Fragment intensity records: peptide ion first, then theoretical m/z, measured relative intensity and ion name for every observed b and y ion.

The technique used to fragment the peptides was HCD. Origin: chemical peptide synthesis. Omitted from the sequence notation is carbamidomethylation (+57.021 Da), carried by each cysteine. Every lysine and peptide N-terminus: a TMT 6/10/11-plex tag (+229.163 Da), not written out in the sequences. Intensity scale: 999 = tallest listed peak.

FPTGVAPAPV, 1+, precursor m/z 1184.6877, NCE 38
215.14 599 y(2)
286.18 40 y(3)
377.24 999 b(1)
383.23 60 y(4)
454.27 30 y(5)
474.29 60 b(2)
575.34 130 b(3)
632.36 669 b(4)
731.43 559 b(5)
802.47 310 b(6)
899.52 40 b(7)
970.56 40 b(8)

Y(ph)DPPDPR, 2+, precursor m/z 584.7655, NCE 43
175.12 260 y(1)
272.17 999 y(2)
473.20 70 b(1)
581.30 30 y(5)
588.23 410 b(2)
685.28 20 b(3)
897.36 60 b(5)

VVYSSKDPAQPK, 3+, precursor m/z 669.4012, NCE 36
329.24 140 b(1)
376.28 60 y(1)
428.31 80 b(2)
473.33 430 y(2)
561.85 40 b(6)^2
591.37 40 b(3)
601.39 30 y(3)
619.36 999 b(7)^2
664.90 30 y(8)^2
672.42 30 y(4)
678.40 30 b(4)
703.41 80 b(9)^2
708.42 50 y(9)^2
767.44 140 b(10)^2
769.48 450 y(5)
789.95 100 y(10)^2
839.48 170 y(11)^2
884.50 30 y(6)
1237.72 60 b(7)
1533.87 20 b(10)

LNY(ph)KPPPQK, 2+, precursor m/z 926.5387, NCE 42
343.25 190 b(1)
376.28 350 y(1)
457.30 320 b(2)
504.33 100 y(2)
529.30 50 b(4)^2
576.88 30 y(6)^2
577.82 40 b(5)^2
601.39 679 y(3)
698.44 879 y(4)
700.33 160 b(3)
738.90 10 b(8)^2
755.42 20 y(8)^2
795.49 999 y(5)
1057.58 180 b(4)
1154.64 30 b(5)

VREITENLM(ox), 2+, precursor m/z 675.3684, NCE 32
166.05 300 y(1)
279.14 120 y(2)
329.24 30 b(1)
364.24 20 b(4)^2
393.18 20 y(3)
414.76 50 b(5)^2
479.28 260 b(6)^2
485.34 30 b(2)
522.22 20 y(4)
536.30 999 b(7)^2
592.85 539 b(8)^2
614.38 40 b(3)
727.47 40 b(4)
828.51 40 b(5)
957.56 190 b(6)
1071.60 539 b(7)
1184.68 110 b(8)

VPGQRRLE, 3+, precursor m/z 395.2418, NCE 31
148.06 100 y(1)
261.14 30 y(2)
329.24 999 b(1)
384.24 60 b(5)^2
417.25 100 y(3)
428.24 440 y(7)^2
462.29 40 b(6)^2
483.31 190 b(3)
611.37 20 b(4)
855.48 60 y(7)